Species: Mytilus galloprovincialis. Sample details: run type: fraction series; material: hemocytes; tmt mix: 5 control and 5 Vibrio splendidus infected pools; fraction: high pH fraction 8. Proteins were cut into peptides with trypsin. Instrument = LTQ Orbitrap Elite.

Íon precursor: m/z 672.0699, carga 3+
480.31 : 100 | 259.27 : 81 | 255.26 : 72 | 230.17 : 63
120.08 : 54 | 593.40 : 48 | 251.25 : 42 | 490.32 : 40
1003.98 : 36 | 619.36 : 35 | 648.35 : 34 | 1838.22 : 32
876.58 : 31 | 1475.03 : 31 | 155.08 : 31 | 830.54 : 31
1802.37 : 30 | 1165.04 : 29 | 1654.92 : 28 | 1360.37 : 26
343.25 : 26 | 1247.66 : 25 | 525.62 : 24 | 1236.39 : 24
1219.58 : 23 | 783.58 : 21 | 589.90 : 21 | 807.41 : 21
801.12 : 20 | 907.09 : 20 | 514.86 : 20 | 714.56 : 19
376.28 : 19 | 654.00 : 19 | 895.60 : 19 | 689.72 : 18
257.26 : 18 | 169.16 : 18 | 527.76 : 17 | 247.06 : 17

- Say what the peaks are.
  [(376.28, "y1"), (490.32, "y2"), (619.36, "y3"), (343.25, "b1"), (480.31, "b2"), (593.40, "b3"), (876.58, "b6"), (1654.92, "y13-NH3"), (120.08, "imm F"), (230.17, "tag ion")]

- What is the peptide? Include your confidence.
  (+229.16)-LHILLGAPGFFENK(+229.16) (confident)

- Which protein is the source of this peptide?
  Integrin alpha 8 (MGAL_10B061262, A0A8B6HS10), residues 202 to 215.